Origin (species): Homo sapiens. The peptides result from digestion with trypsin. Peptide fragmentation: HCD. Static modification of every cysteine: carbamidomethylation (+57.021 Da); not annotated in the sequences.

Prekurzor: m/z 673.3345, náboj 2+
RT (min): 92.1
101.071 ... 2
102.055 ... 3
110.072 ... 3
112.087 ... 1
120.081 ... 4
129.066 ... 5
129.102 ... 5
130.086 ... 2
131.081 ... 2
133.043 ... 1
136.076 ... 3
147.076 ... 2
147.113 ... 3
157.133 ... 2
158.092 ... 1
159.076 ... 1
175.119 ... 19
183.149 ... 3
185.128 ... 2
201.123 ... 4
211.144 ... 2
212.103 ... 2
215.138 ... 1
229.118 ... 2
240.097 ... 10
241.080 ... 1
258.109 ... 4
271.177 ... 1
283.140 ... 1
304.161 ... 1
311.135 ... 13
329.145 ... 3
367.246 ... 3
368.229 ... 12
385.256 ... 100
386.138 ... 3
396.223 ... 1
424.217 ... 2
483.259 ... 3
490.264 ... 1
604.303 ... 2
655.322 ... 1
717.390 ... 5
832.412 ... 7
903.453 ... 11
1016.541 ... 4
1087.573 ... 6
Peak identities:
101.071	immonium Q
102.055	a1
112.087	immonium R-NH3
158.092	y1-NH3
175.119	y1
240.097	b2-H2O
241.080	b2-NH3
258.109	b2
304.161	y2
311.135	b3-H2O
329.145	b3
424.217	b4-H2O
490.264	y4
604.303	y5
717.390	y6
832.412	y7
903.453	y8
1016.541	y9
1087.573	y10
Ranked matches:
  EQALADLNSVER picked at isotope +1 (0.90)
Mods: none
Formula: C55H93N17O22
Protein: Transforming acidic coiled-coil-containing protein 1 (TACC1, O75410)
Location: 675-686